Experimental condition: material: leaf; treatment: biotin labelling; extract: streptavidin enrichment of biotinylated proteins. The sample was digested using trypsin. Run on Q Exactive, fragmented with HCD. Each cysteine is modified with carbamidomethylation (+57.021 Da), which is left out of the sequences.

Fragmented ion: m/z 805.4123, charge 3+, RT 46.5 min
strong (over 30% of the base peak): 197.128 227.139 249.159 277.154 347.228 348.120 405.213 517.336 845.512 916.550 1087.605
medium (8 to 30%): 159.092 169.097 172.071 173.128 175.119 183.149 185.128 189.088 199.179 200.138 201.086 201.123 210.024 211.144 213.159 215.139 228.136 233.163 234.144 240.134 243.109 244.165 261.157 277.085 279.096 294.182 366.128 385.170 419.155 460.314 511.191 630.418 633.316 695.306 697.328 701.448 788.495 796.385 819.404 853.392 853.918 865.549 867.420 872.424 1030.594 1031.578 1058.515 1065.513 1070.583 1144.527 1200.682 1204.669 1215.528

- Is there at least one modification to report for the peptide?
  Yes; oxidation on M8.

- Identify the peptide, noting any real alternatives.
  LYQVEYAM(+15.99)EAIGNAGSAIGILSK (confidence 0.99)

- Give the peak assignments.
  int(GN) (172.071) | int(LS-CO) (173.128) | int(AI) (185.128) | int(QV-CO) (200.138) | int(EA) (201.086) | int(LS) (201.123) | int(QV) (228.136) | y_2 (234.144) | int(GNA) (243.109) | a_2 (249.159) | int(M(+15.99)E) (277.085) | b_2 (277.154) | y_3 (347.228) | int(AM(+15.99)E) (348.120) | b_3 (405.213) | y_4 (460.314) | y_5 (517.336) | y_6 (630.418) | b_5 (633.316) | y_7 (701.448) | y_8 (788.495) | b_6 (796.385) | y_9 (845.512) | b_7 (867.420) | y_10 (916.550) | y_11 (1030.594) | y_12-NH3 (1070.583) | y_12 (1087.605) | y_13 (1200.682)

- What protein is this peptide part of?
  Proteasome subunit alpha type (LOC104220365, A0A1U7W4G9, Nicotiana sylvestris), residues 18 to 40; the same sequence is also encoded elsewhere (other genes: 1).

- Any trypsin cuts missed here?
  It has none.

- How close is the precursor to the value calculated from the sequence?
  Calc. m/z 805.4139, error -2.0 ppm.